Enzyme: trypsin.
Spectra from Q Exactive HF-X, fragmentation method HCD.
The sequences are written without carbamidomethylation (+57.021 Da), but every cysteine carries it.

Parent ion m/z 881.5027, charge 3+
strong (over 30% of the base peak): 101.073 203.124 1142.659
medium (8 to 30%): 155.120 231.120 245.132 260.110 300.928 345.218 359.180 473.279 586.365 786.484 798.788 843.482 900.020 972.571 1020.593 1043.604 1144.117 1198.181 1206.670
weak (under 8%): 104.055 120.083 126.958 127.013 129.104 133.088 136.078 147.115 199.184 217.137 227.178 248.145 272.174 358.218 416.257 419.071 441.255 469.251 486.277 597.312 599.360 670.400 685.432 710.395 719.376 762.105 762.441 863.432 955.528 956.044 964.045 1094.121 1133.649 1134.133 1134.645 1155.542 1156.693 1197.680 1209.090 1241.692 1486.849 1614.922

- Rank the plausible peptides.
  {"VMQPFLQLAQSDKIAWTVLGAPTK": "90%"}

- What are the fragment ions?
  immonium Q = 101.073 | immonium M = 104.055 | immonium F = 120.083 | y1-H2O = 129.104 | y1 = 147.115 | a2 = 203.124 | int(PF-CO) = 217.137 | b2 = 231.120 | int(PF) = 245.132 | int(MQ) = 260.110 | y3 = 345.218 | int(PFL) = 358.218 | b3 = 359.180 | y4 = 416.257 | int(QLAQ) = 441.255 | y5 = 473.279 | int(QPFL) = 486.277 | y6 = 586.365 | int(PFLQL) = 599.360 | int(PFLQLA) = 670.400 | y7 = 685.432 | y21 3+ = 762.105 | y21 3+ isotope = 762.441 | y8 = 786.484 | y16 2+ = 843.482 | y17 2+ = 900.020 | y18 2+ = 964.045 | y9 = 972.571 | y19 2+ = 1020.593 | y10 = 1043.604 | y20 2+ = 1094.121 | y21-H2O 2+ = 1133.649 | y21-NH3 2+ = 1134.133 | y21 2+ = 1142.659 | y11 = 1156.693 | y22-H2O 2+ = 1197.680 | y14 = 1486.849 | y15 = 1614.922